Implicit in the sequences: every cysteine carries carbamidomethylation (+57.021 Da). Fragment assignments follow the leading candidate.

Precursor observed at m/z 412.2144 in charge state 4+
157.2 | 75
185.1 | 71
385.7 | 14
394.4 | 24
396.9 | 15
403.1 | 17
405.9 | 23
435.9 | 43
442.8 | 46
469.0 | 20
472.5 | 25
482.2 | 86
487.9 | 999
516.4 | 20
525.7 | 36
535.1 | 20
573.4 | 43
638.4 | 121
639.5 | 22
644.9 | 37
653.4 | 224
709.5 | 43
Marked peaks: 442.8 y(7)++, 573.4 y(9)++, 469.0 y(11)+++, 525.7 y(13)+++, 185.1 b(2), 482.2 y(12)-H2O+++, 157.2 a(2), 487.9 y(12)+++ or b(9)++, 653.4 y(10)++ or y(5)-H2O
First choice: AIGVCNFNVHHLEK[+8.0142] (about even, 50%); AIGVCNFNVHHIEK[+8.0142] (about even, 50%)
The I/L forms fit the peaks equally well.
Precursor neutral mass: 1644.828 Da

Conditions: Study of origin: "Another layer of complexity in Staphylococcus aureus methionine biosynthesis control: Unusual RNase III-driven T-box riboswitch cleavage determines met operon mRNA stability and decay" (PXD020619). Sample: Staphylococcus aureus subsp. aureus str. Newman. Sample conditions: strain: Newman; material: cells; medium: chemically defined medium without methionine; treatment: methionine addition after methionine deprivation; dose: 10 mM methionine. The proteins had been digested by trypsin. The fragment scans are low resolution (about ±0.5 m/z).